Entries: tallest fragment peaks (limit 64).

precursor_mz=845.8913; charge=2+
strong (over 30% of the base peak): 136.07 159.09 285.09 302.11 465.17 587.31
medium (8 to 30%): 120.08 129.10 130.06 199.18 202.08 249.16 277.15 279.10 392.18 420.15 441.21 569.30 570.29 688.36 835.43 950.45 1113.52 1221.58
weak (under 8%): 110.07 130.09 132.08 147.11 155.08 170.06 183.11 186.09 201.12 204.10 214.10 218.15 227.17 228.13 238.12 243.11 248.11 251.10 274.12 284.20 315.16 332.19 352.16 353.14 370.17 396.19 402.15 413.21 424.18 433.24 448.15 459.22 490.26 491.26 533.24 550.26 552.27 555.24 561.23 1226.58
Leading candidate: WDYLYDFTPGTNAK
Assignment confidence: 0.99
Modified residues: none; Elemental formula: C80H107N17O24; Theoretical neutral mass: 1689.7675 Da; Error: +0.3 ppm; Explained intensity: 72%; Cleavages seen: 12 of 13; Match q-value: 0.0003
Peak labels: 147.11 (y1) | 218.15 (y2) | 332.19 (y3) | 433.24 (y4) | 490.26 (y5) | 587.31 (y6) | 688.36 (y7) | 835.43 (y8) | 950.45 (y9) | 1113.52 (y10) | 302.11 (b2) | 465.17 (b3) | 129.10 (y1-H2O) | 130.09 (y1-NH3) | 201.12 (y2-NH3) | 315.16 (y3-NH3) | 569.30 (y6-H2O) | 570.29 (y6-NH3) | 274.12 (a2) | 155.08 (internal PG) | 186.09 (internal NA) | 249.16 (internal YL-CO) | 251.10 (internal DY-CO) | 277.15 (internal YL) | 279.10 (internal DY) | 370.17 (internal PGTN) | 392.18 (internal DYL) | 441.21 (internal PGTNA) | 120.08 (F immonium) | 136.07 (Y immonium) | 159.09 (W immonium)

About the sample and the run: Proteolytic enzyme: trypsin. Mass spectrometer: Q Exactive. Fragment peaks have been charge-reduced to 1+ wherever their charge could be determined.